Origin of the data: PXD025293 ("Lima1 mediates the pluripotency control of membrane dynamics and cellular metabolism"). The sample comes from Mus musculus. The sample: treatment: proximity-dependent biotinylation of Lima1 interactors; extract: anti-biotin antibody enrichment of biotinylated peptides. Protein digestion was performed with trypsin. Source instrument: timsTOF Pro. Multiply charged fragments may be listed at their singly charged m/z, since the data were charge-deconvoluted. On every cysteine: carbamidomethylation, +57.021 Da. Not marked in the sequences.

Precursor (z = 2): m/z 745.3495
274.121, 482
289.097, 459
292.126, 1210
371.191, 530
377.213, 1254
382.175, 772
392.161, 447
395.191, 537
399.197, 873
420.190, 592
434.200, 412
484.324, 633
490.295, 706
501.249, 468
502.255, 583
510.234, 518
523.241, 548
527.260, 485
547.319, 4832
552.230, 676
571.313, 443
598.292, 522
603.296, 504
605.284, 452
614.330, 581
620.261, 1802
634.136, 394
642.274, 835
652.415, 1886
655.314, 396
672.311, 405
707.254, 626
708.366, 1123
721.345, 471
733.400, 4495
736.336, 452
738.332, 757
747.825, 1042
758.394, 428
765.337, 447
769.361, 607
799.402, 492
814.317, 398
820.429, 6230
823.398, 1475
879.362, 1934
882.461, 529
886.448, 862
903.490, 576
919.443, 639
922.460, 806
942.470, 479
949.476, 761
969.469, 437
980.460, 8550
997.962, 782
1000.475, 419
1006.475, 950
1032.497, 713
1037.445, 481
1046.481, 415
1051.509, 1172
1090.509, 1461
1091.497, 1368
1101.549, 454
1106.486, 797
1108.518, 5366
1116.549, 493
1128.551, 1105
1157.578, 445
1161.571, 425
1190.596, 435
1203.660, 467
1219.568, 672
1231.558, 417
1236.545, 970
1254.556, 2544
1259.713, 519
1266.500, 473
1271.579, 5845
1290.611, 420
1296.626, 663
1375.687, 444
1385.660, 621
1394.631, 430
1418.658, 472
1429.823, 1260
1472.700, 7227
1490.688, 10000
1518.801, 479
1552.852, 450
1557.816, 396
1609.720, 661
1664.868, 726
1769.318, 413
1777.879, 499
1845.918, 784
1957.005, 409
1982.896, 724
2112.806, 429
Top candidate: FAYQCSWGLTTR [secure]
PTMs: only the fixed ones | Chemical formula: C67H96N18O19S | Precursor mass error: +1.7 ppm | Matched intensity: 38% | Bond coverage: 8 of 11 | Source protein: Bifunctional glutamate/proline--tRNA ligase (Eprs1, Q8CGC7) | Protein positions: 1267-1278 | Organism: Mus musculus | Specificity: one end was not made by the enzyme
Annotation: 377.213 y(3), 490.295 y(4), 547.319 y(5), 733.400 y(6), 820.429 y(7), 980.460 y(8), 1108.518 y(9), 1271.579 y(10), 382.175 b(3), 510.234 b(4), 1090.509 y(9)-H2O, 1091.497 y(9)-NH3, 1254.556 y(10)-NH3, 736.336 prec-H2O 2+